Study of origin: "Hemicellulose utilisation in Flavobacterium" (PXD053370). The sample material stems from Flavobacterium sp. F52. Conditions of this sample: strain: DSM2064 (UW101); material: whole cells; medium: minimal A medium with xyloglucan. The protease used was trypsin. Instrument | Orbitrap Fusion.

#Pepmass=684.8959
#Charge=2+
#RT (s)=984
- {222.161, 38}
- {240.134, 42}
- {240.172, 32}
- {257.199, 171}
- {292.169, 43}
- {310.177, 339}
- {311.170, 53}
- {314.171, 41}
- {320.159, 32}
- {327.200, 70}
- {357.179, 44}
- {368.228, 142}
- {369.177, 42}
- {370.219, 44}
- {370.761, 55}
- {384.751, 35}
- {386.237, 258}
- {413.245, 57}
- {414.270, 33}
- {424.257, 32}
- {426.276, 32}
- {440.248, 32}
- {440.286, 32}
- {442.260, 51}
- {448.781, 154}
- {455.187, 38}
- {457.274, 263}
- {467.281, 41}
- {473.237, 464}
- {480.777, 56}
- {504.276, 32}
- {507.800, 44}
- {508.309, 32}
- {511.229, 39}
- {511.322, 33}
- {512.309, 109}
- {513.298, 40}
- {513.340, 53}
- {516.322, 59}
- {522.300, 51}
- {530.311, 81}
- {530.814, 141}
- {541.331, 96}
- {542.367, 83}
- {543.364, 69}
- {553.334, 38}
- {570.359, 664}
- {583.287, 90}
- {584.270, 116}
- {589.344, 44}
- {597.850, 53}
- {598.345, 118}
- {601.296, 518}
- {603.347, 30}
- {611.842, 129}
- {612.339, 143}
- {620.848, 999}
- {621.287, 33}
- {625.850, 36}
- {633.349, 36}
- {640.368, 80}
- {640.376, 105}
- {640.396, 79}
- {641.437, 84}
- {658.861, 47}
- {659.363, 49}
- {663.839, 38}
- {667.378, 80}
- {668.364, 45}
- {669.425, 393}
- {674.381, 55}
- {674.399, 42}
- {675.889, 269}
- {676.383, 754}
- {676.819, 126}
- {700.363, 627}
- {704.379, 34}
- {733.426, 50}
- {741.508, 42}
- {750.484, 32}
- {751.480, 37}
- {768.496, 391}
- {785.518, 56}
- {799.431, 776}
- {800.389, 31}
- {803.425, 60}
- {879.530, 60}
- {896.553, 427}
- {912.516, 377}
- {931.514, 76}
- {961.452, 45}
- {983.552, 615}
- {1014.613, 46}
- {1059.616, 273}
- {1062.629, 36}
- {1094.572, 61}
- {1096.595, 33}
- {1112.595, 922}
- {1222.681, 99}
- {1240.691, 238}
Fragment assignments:
310.177 y2 +YK
473.237 y3 +Y
601.296 y4 +Q
700.363 y5 +V
799.431 y6 +V
912.516 y7 +I
983.552 y8 +A
1112.595 y9 +E
1240.691 y10 +K
620.848 y10^2
257.199 b2 +KK
386.237 b3 +E
457.274 b4 +A
570.359 b5 +I
669.425 b6 +V
768.496 b7 +V
384.751 b7^2
896.553 b8 +Q
448.781 b8^2
1059.616 b9 +Y
530.311 b9^2
1222.681 b10 +Y
611.842 b10^2
583.287 y4-H2O
584.270 y4-NH3
612.339 y10-NH3^2
240.172 b2-NH3
368.228 b3-H2O
440.248 b4-NH3
553.334 b5-NH3
750.484 b7-H2O
879.530 b8-NH3
542.367 a5
641.437 a6
675.889 parent-H2O^2
676.383 parent-NH3^2
314.171 internal EAI
327.200 internal VVQ
440.286 internal IVVQ
455.187 internal QYY
Top candidate: KKEAIVVQYYK
Confidence in the match: secure
Backbone bonds with an ion: 10 of 10
Observed mass: 1367.777 Da
Order not shown by the fragments: none